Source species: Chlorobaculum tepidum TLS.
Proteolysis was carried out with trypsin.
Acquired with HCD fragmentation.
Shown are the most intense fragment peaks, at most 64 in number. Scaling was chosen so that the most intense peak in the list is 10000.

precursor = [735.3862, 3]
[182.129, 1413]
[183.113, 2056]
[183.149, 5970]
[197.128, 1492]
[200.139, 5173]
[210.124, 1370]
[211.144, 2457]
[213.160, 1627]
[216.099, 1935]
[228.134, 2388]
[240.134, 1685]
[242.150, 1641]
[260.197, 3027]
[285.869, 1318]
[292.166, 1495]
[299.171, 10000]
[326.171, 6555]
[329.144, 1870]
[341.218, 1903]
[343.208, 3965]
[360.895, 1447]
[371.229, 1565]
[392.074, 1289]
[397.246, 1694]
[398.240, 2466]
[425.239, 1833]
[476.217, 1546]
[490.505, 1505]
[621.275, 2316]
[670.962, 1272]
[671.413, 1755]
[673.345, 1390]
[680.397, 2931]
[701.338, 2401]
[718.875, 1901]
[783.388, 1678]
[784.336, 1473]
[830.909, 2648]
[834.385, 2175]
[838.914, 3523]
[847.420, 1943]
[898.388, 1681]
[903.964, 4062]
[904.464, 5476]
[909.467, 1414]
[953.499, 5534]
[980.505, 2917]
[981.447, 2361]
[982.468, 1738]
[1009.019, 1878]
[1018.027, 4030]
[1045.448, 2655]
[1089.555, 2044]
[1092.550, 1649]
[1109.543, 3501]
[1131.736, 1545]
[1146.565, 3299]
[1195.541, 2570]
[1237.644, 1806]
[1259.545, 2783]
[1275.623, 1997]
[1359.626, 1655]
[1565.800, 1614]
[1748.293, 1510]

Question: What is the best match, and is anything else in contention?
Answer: {"AVQVIQEAQKEANDYKELK": "90%"}

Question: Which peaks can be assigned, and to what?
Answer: 260.197 is y2, 299.171 is b3, 329.144 is int. QEA, 341.218 is int. QVI, 371.229 is y3-18, 398.240 is b4, 680.397 is y5, 718.875 is y12(2+), 783.388 is y13(2+), 838.914 is y14-17(2+), 847.420 is y14(2+), 903.964 is y15(2+), 904.464 is y15(2+)+i, 909.467 is y7, 953.499 is y16(2+), 980.505 is y8, 1009.019 is y17-17(2+), 1109.543 is y9, 1237.644 is y10